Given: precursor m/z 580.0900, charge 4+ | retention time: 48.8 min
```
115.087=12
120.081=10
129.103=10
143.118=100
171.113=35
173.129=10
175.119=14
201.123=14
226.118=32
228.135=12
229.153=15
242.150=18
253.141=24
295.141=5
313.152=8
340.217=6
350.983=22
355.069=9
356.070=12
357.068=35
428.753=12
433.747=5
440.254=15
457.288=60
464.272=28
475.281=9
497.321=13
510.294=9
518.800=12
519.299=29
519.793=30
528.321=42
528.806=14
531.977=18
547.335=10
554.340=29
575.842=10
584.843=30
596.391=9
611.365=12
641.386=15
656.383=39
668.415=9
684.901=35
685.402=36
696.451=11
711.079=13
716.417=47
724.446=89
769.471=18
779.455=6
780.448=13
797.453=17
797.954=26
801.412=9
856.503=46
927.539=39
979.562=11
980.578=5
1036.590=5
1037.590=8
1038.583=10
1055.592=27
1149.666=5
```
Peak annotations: y1 at 175.119, y4 at 457.288, y5 at 528.321, y6 at 656.383, y7 at 769.471, y8 at 856.503, y8^2+ at 428.753, y9 at 927.539, y9^2+ at 464.272, y10 at 1055.592, y11^2+ at 584.843, y12^2+ at 641.386, y13^2+ at 684.901, y15^2+ at 797.453, y15^3+ at 531.977, y20^3+ at 716.417, b2 at 171.113, b3 at 228.135, b5 at 497.321, b6 at 596.391, b7 at 724.446, b9^2+ at 475.281, b10 at 1036.590, b10^2+ at 518.800, b11 at 1149.666, b19^2+ at 979.562, y10-H2O at 1037.590, y10-NH3 at 1038.583, y10-H2O^2+ at 519.299, y10-NH3^2+ at 519.793, a2 at 143.118, a7 at 696.451, precursor-NH3^4+ at 575.842, internal-SL-CO at 173.129, internal-SL at 201.123, internal-QP at 226.118, internal-LQ at 242.150, internal-PQS-H2O at 295.141, internal-PQS at 313.152, y13^2+ M+1 at 685.402, y15^2+ M+1 at 797.954
Best candidate: GLGLRVQPQSLLQASLQAPGKR (prob. 0.99)
PTMs: none
Theoretical neutral mass: 2316.3390 Da
Source protein: Protein STPG3 (STPG3, Q8N7X2)
Location: 207-228
Stretches of unproven order: G1-L2, L4-R5, P8-Q9, G20-K21

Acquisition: Derived from Homo sapiens. Proteolytic enzyme: trypsin. Fragmentation was done with HCD.